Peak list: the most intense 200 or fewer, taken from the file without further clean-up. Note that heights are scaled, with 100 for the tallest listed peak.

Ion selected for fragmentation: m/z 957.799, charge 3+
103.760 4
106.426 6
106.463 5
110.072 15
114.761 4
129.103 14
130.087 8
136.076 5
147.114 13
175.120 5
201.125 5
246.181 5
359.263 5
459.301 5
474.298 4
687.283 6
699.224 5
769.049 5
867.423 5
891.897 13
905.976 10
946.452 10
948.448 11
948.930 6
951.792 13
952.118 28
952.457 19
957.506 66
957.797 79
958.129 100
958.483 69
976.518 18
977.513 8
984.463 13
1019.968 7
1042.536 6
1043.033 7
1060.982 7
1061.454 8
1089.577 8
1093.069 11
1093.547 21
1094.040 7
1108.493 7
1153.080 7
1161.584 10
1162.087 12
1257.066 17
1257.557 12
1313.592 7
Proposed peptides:
1. N[Deamidated]GVDYHTSADLTGQANHLAATMGADIVK (80%)
Neutral mass: 2870.375 Da
Peaks accounted for:
* 110.072 = imm H
* 129.103 = y(1)-H2O
* 130.087 = y(1)-NH3
* 136.076 = imm Y
* 147.114 = y(1)
* 246.181 = y(2)
* 359.263 = y(3)
* 474.298 = y(4)
* 687.283 = b(6)
* 867.423 = y(25) 3+
* 891.897 = b(17) 2+
* 905.976 = y(18) 2+
* 948.448 = b(18) 2+
* 951.792 = parent-H2O 3+
* 952.118 = parent-NH3 3+
* 952.457 = parent-NH3 3+ isotope
* 957.797 = parent 3+
* 958.129 = parent 3+ isotope
* 976.518 = y(10)
* 977.513 = y(10) isotope
* 1042.536 = y(21) 2+
* 1043.033 = y(21) 2+ isotope
* 1060.982 = b(21)-H2O 2+
* 1089.577 = y(11)
* 1093.069 = y(22) 2+
* 1153.080 = y(23)-NH3 2+
* 1161.584 = y(23) 2+
* 1162.087 = y(23) 2+ isotope
* 1257.066 = b(25) 2+
* 1257.557 = b(25) 2+ isotope
* 1313.592 = b(26) 2+

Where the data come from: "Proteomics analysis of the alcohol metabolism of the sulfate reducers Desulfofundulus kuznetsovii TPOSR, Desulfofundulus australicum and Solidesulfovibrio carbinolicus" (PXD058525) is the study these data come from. Recorded for this sample: material: cells; genotype: wild type; treatment: electron donor: methanol; dose: 20 mM; medium: sulfate basal medium with cobalt and vitamin B12; time: mid-exponential phase. The enzyme used for digestion was trypsin. For these measurements the instrument was Orbitrap Exploris 480 and fragmentation was done by HCD.